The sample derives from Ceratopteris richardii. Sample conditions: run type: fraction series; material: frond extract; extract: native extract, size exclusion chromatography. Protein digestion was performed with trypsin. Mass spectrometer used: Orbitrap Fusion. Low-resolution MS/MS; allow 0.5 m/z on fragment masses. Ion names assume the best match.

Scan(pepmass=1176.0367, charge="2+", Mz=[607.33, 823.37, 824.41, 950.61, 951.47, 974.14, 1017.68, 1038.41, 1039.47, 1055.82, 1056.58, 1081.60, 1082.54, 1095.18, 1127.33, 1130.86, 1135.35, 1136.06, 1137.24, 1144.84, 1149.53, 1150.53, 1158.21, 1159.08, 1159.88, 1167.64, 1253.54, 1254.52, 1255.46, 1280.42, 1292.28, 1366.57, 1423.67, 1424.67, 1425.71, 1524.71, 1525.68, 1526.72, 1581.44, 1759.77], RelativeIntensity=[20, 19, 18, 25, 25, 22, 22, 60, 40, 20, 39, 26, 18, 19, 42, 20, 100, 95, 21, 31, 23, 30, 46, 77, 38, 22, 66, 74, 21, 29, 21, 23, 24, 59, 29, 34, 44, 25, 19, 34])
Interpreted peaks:
607.33 y(5)
823.37 y(7) +SE
951.47 y(8) +Q
1038.41 y(9) +S
1253.54 y(11) +SQ
1366.57 y(12) +L
1423.67 y(13) +G
1524.71 y(14) +T
1055.82 y(19)++
1149.53 y(10)-NH3
1081.60 b(10)-NH3
1039.47 y(9) isotope
1082.54 b(10)-NH3 isotope
Candidates, best first:
  QIGM[+15.9949]FSFTGLSQSQSENMTNK	0.90
Modifications: oxidation on M4 | Chemical formula: C98H155N27O36S2 | Error: +0.8 ppm | Matched intensity: 28% | Protein: Aspartate aminotransferase (KP509_20G012700, A0A8T2SEZ2) | Position in protein: 404-424 | Organism: Ceratopteris richardii | Observed mass: 2350.059 Da | Residues the ladder does not order: Q1-I2, G3-F7, S11-Q12, S15-E16, N17-K21